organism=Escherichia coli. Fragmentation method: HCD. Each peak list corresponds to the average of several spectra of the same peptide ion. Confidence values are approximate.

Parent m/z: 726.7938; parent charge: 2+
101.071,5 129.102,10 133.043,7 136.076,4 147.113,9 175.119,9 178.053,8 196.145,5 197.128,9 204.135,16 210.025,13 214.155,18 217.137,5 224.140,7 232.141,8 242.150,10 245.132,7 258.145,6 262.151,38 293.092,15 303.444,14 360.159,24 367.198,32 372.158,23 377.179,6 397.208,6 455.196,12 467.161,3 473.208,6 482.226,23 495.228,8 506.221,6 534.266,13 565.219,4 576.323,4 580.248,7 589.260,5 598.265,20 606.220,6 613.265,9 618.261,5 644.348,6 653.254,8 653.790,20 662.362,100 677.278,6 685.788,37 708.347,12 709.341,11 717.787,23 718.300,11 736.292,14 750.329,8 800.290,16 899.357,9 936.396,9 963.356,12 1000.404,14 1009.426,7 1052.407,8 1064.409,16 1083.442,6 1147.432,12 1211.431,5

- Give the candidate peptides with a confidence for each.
  1. QLM[+15.9949]TYM[+15.9949]M[+15.9949]EDSR, 99%

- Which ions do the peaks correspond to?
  {"262.151": "y(2)", "372.158": "b(3)-NH3", "717.787": "precursor-H2O++", "214.155": "a(2)", "800.290": "y(6)", "1064.409": "y(8)", "1000.404": "y(8)-CH4SO", "736.292": "y(6)-CH4SO", "1147.432": "y(9)-CH4SO", "963.356": "y(7)", "718.300": "precursor-H2O++ isotope", "242.150": "b(2)", "175.119": "y(1)", "899.357": "y(7)-CH4SO", "653.254": "y(5)", "224.140": "b(2)-H2O", "506.221": "y(4)", "377.179": "y(3)", "473.208": "b(4)-NH3", "606.220": "y(9)++", "1211.431": "y(9)", "101.071": "a(1)", "589.260": "y(5)-CH4SO", "136.076": "Imm-Y"}

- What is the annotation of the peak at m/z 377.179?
  m/z: 377.179 | Ion: y(3) | Description: the last 3 residues (DSR), charge 1+

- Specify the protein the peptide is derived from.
  Phosphate-specific transport system accessory protein PhoU (phoU, P0A9K7), residues 174 to 184.

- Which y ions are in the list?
  y1, y2, y3, y4, y5, y6, y7, y8 and y9.